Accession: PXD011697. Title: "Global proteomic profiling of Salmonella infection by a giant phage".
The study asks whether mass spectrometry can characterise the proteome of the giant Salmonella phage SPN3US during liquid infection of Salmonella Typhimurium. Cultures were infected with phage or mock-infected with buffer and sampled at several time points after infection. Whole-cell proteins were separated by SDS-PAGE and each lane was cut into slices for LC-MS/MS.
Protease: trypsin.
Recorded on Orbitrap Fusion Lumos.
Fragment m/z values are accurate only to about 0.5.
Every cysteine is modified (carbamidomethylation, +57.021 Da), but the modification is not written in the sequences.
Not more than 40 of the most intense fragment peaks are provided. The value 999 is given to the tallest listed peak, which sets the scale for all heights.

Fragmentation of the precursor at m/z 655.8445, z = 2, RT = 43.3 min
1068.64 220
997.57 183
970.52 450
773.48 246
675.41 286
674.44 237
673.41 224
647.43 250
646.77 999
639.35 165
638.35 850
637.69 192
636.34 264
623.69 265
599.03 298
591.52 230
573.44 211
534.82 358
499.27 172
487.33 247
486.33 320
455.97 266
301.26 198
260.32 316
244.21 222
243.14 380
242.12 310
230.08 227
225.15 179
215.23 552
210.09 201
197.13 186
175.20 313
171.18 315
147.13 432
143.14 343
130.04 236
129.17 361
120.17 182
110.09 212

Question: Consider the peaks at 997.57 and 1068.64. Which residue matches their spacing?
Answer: Peak-to-peak difference 71.07; matches alanine (A), residue mass 71.04.

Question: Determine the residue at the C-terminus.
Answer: Lysine [K].

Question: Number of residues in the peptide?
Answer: Peptide length = 12 residues.

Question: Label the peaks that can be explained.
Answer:
147.13,y1 +K
260.32,y2 +L
636.34,y6
773.48,y7 +H
455.97,y8++ +H
997.57,y9 +S
499.27,y9++
1068.64,y10 +A
534.82,y10++
591.52,y11++ +L
243.14,b2 +EL
675.41,b6
129.17,y1-H2O
242.12,y2-H2O
225.15,b2-H2O
215.23,a2
646.77,precursor-H2O++
110.09,Imm-H

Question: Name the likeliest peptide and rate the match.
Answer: ELASHHVGGYLK - 0.99

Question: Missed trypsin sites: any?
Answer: No missed sites.

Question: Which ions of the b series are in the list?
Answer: b2 and b6.

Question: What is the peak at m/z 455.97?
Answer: The identity of the m/z 455.97 peak is y8++: the last 8 residues (HHVGGYLK), charge 2+.

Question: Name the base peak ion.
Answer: The ion observed at m/z 646.77 is precursor-H2O++. It represents the whole peptide after loss of water.